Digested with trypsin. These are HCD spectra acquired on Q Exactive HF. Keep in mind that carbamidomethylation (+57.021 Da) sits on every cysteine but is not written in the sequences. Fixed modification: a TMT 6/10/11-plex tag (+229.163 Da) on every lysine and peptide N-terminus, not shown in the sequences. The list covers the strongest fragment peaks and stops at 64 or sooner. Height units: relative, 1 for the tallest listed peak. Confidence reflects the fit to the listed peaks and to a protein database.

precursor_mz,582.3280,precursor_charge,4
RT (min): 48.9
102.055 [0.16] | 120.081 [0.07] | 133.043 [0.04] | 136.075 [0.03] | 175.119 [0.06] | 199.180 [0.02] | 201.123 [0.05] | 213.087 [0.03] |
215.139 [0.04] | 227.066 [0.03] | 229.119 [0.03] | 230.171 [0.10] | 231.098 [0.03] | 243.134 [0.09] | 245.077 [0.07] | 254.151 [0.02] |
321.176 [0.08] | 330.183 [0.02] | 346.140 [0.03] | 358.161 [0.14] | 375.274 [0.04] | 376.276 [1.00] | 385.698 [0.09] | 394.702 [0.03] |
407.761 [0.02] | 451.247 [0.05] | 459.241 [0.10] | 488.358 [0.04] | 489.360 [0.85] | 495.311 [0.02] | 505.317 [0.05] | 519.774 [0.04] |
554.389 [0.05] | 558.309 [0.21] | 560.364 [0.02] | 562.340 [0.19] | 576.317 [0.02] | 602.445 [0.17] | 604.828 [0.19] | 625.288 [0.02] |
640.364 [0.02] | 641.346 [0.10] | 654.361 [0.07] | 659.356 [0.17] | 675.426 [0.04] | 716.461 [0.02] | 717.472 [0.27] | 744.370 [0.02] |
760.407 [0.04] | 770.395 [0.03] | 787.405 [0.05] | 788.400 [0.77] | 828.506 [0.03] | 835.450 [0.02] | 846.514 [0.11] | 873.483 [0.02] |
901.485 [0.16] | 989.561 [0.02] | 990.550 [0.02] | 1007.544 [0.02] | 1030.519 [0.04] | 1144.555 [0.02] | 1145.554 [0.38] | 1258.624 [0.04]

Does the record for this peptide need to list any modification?
Yes. On the peptide: deamidation on N2.

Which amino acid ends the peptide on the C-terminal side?
Lysine [K].

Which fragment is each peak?
y1 376.276; y2 505.317; y3 562.340; y4 675.426; y5 835.450; y15^2 873.483; b8^2 519.774; b9^2 576.317; b10^2 604.828; b11^2 654.361; Imm-E 102.055; Imm-C(cam) 133.043; tag ion 230.171

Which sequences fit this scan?
VN[+0.9840]HALSEGLGVIACIGEK (85%)